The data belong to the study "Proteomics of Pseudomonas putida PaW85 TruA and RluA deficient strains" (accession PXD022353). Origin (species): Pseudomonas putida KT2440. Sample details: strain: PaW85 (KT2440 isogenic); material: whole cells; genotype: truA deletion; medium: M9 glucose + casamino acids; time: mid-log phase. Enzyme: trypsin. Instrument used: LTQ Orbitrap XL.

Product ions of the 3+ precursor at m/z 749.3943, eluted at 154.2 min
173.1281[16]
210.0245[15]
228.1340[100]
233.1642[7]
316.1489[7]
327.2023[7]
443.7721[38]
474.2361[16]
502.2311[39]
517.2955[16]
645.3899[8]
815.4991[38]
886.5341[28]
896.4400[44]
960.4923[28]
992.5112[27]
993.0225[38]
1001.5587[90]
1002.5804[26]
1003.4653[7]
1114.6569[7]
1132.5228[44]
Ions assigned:
228.1340,b_2
327.2023,b_3
443.7721,y_9²⁺
517.2955,y_5
645.3899,y_6
815.4991,y_8
886.5341,y_9
896.4400,y_17²⁺
960.4923,y_18²⁺
1001.5587,y_10
1114.6569,y_11
1132.5228,b_10
Ranked matches:
1. INVKGDFNDEIDAGLKAGIEK [0.50]
2. INVKGDFNDEIDAGIKAGIEK [0.50]
The sequence fits with Ile and with Leu.
Precursor neutral mass: 2245.161 Da